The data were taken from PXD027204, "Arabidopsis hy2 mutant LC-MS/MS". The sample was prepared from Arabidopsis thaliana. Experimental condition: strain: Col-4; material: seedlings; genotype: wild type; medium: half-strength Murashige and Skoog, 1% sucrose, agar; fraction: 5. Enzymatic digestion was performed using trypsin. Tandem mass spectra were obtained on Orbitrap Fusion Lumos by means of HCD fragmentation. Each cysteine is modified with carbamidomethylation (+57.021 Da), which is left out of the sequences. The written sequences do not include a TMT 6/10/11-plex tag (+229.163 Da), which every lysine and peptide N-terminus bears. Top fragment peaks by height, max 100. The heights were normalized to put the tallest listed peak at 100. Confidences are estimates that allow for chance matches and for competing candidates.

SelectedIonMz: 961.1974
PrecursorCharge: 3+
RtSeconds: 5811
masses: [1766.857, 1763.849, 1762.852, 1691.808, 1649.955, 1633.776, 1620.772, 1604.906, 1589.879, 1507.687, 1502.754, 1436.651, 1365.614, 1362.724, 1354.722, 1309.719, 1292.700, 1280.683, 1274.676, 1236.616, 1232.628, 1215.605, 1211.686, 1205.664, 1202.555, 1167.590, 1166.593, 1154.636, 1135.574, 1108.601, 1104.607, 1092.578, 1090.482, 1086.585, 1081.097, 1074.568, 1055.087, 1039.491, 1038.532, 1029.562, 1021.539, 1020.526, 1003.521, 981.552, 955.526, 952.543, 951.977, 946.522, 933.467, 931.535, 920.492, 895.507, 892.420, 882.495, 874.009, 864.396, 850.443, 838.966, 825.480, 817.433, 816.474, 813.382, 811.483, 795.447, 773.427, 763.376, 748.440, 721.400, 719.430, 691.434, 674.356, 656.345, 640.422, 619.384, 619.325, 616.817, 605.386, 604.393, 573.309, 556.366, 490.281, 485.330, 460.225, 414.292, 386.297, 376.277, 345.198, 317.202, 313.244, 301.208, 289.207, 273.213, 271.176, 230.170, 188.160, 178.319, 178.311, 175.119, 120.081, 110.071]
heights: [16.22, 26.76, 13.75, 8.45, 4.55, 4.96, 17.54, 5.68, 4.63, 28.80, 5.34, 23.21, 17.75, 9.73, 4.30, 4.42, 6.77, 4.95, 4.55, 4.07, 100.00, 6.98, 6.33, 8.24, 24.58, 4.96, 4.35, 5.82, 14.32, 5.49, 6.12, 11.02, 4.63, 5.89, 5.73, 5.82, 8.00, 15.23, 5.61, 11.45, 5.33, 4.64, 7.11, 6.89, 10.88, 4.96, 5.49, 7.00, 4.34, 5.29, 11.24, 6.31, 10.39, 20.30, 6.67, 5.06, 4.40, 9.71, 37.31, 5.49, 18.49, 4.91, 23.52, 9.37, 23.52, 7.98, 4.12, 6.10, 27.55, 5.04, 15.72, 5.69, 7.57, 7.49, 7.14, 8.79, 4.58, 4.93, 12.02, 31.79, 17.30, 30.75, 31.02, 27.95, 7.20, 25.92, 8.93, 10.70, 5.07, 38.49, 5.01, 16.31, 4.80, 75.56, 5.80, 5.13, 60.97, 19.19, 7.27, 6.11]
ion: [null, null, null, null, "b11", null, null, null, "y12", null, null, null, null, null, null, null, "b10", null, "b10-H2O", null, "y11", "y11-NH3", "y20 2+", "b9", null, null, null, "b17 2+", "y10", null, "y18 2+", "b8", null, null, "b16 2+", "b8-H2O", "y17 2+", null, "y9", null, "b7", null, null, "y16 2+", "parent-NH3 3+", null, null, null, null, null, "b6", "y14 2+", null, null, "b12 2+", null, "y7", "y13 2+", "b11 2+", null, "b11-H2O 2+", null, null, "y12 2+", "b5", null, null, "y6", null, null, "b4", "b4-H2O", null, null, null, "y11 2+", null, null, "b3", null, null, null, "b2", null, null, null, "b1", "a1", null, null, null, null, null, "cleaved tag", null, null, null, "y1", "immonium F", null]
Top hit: DDITVFTALSKPPTSEFVNVSR (prob. 0.99)
Mods: only the fixed ones; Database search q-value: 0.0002; Order taken from the database: T14-S15, V18-S21
Probable co-eluting peptide: ALAAYYFGSEEAMIR/2 at m/z 960.99, with b2 at 414.292, b3 at 485.330, y4 at 490.281, b4 at 556.366, y5 at 619.325, b5 at 719.430, b6 at 882.495, y8 at 892.420, b7 at 1029.562, y9 at 1039.491, b8 at 1086.585, y10 at 1202.555, y11 at 1365.614, y12 at 1436.651, y13 at 1507.687, y14 at 1620.772, b13 at 1633.776